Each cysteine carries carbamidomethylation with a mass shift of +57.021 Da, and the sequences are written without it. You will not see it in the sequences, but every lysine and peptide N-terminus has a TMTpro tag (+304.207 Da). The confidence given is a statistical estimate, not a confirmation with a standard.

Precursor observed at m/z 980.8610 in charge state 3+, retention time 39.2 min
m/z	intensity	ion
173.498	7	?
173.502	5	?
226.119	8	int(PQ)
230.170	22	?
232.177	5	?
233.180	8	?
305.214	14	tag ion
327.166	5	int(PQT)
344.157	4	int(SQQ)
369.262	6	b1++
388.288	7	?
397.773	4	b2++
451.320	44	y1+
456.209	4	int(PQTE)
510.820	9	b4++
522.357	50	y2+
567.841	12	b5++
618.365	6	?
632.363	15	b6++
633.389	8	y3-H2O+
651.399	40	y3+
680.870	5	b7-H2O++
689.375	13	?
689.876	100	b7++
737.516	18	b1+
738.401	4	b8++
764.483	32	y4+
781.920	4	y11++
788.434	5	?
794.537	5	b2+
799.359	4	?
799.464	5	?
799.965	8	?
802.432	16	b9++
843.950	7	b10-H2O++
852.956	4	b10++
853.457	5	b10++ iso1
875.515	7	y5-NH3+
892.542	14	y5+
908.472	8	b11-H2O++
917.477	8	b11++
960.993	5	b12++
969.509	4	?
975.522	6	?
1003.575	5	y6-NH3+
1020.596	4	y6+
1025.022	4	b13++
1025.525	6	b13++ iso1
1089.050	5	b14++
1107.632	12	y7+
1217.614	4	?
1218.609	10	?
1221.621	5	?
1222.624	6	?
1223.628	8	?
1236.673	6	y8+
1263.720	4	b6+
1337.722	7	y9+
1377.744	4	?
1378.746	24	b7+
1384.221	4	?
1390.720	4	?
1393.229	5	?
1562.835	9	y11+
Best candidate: KGPENEDPQTESQQLEAK (confidence 99%)
Molecular formula: C107[13C]21H209N27[15N]6O44 | Theoretical neutral mass: 2939.5658 Da | Error: -1.6 ppm | Explained intensity: 78% | From protein: BAG family molecular chaperone regulator 3 (Bag3, A6IA08) | Location: 537-554 | Organism: Rattus norvegicus | Measured neutral mass: 2939.561 Da | Stretches of unproven order: P3-E4

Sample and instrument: The sample is from Rattus norvegicus. Recorded for this sample: material: whole brain. Digest: trypsin. Peptides were fragmented with HCD and the spectra were recorded on Orbitrap Fusion.